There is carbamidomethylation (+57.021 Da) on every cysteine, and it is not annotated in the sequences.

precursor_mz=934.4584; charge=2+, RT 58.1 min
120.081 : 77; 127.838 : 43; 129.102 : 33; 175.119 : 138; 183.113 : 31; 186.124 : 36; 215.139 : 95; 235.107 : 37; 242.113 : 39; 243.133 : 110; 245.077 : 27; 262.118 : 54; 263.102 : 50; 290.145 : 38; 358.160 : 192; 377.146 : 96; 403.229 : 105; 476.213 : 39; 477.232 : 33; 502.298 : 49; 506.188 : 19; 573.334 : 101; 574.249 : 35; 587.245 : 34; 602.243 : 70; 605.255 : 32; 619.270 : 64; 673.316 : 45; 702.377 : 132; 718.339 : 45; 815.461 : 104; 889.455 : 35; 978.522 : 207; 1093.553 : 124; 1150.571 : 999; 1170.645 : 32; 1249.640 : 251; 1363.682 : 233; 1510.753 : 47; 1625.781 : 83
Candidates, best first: {"LQ(+0.98)DFNVGDYIEAVLDR": "98%"}
PTMs: deamidation on Q2; Error: +1.2 ppm; Matched intensity: 90%; Bonds covered: 14 of 15; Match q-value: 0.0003; Source protein: Glycogen phosphorylase, brain form (PYGB, P11216); Residues: 255-270; Taxon: Homo sapiens; Stretches of unproven order: L1-Q2
Explained peaks: y(1) 175.119, y(2) 290.145, y(3) 403.229, y(4) 502.298, y(5) 573.334, y(6) 702.377, y(7) 815.461, y(8) 978.522, y(9) 1093.553, y(10) 1150.571, y(11) 1249.640, y(12) 1363.682, y(13) 1510.753, y(14) 1625.781, b(2) 243.133, b(3) 358.160, b(5) 619.270, b(6) 718.339, b(5)-NH3 602.243, a(2) 215.139, internal-DF-CO 235.107, internal-Q(+0.98)D 245.077, internal-FN 262.118, internal-DF 263.102, internal-DFN 377.146, internal-DFNV 476.213, internal-YIEA 477.232, internal-Q(+0.98)DFN 506.188, imm. F 120.081

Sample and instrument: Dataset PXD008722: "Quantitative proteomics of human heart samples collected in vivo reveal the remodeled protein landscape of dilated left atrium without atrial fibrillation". The sample comes from Homo sapiens. The sample: material: right atrium biopsy; clinical group: mitral valve regurgitation; fraction: 8. Protease for the digest: trypsin. The mass spectrometer used was Q Exactive, with HCD as the fragmentation method.